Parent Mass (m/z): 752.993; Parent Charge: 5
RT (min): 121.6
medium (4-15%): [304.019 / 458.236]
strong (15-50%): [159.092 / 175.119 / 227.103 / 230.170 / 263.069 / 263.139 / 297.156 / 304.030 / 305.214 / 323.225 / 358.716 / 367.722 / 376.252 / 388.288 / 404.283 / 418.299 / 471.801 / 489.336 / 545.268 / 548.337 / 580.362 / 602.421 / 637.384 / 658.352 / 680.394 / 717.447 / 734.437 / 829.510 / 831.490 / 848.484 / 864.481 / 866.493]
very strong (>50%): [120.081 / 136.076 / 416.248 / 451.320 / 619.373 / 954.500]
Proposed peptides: {"(tmtpro)-AATAPLLEAVDNLSAFASNPEFSSVPAQISPEGR": 0.90}
Monoisotopic mass: 3759.9280 Da
Bond coverage: 9 of 33
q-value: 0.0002
Measured neutral mass: 3759.929 Da
Stretches of unproven order: A2-T3, P5-L6, L7-V25, P26-Q28, P31-G33
Peak labels:
- immonium F, 120.08
- b4, 619.37
- y9, 954.50
- b1, 376.25
- y5, 545.27
- b6, 829.51
- whole tag, 305.21
- y1, 175.12
- internal-PAQ, 297.16
- y6, 658.35
- b3, 548.34
- y4, 458.24

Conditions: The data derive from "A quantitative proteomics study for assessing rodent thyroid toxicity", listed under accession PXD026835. Sample origin: Rattus norvegicus. Recorded for this sample: strain: Wistar (RjHan:WI), male; material: liver; fraction: 2. Digestion was done with trypsin. Instrument: Q Exactive HF (fragmentation by HCD).